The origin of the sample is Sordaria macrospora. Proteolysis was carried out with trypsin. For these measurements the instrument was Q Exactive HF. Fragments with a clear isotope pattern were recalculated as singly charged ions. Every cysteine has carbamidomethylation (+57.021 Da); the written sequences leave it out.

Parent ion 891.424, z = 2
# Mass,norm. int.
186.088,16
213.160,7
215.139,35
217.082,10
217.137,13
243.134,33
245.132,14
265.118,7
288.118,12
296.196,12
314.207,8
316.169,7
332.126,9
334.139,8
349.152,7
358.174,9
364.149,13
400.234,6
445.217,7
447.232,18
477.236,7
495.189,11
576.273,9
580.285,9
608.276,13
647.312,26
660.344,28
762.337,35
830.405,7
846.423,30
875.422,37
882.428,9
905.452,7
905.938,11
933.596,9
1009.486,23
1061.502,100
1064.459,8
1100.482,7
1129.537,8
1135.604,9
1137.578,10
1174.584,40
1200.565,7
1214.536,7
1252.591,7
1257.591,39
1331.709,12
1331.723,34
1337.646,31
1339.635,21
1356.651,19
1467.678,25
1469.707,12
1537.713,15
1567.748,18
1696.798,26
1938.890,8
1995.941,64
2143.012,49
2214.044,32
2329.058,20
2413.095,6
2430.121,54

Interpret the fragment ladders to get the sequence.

From precursor m/z 891.424 and charge 2+, the neutral mass comes to 1780.833 Da.

y series, read from the C-terminus, beginning at water plus a proton (19.018):
y ion 447.232: +428.214 = a gap of unknown composition
y ion 576.273: +129.041 = E
y ion 647.312: +71.039 = A
y ion 762.337: +115.025 = D
y ion 875.422: +113.085 = L/I
y ion 1061.502: +186.080 = W
y ion 1174.584: +113.082 = L/I
y ion 1337.646: +163.062 = Y
Delta mass, final y ion to intact peptide (MH+): 444.19 = a gap of unknown composition

For the b series, read from the N-terminus and start from a proton (1.007):
b2 245.132: +244.125 = a gap that could be F + P, or L/I + M
b3 316.169: +71.037 = A
b4 445.217: +129.048 = E
b5 608.276: +163.059 = Y

Result: [gap 244.125]AEYLWLDAE[gap 428.214], incomplete where a mass is shown. Leu and Ile weigh the same, so both are written L.

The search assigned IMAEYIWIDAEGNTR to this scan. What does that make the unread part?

Gap 244.125 -> IM (244.125)
Gap 428.214 -> GNTR (428.213)
Peptide mass: 1780.845 Da (calculated).

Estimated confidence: high
Ion assignments: y9+ 1061.50; y10+ 1174.58; y8+ 875.42; y7+ 762.34; y11+ 1337.65; y6+ 647.31; y4+ 447.23; b2+ 245.13; internal AEY 364.15; b5+ 608.28; a2+ 217.14; internal MAEY 495.19; a5+ 580.29; internal MAE 332.13; prec-H2O++ 882.43; y5+ 576.27; internal AEYI 477.24; b3+ 316.17; b4+ 445.22